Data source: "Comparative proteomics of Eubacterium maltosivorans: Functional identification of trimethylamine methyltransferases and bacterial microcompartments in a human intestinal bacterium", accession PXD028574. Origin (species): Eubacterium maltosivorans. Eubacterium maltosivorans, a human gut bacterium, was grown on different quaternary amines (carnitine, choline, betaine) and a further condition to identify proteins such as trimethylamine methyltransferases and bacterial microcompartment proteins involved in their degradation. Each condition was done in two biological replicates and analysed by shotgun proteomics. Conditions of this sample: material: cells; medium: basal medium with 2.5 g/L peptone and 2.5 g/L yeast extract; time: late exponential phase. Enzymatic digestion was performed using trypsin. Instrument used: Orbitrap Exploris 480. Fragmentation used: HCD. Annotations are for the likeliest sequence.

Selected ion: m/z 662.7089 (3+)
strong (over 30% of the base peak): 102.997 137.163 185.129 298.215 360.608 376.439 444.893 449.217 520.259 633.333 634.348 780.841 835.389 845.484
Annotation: y4 at 449.217; y5 at 520.259; y6 at 633.333; y8 at 845.484; b2 at 185.129; b3 at 298.215; y12-NH3++ at 634.348
Best candidate: IALLAYGPDQVIVLAGMNK
Assignment confidence: 0.90
Alternative assignments: -
Calculated monoisotopic mass: 1985.1020 Da; Share of listed intensity explained: 61%; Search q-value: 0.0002; Protein: Lactate utilization protein (CPZ25_015360, A0A4P9CAM1)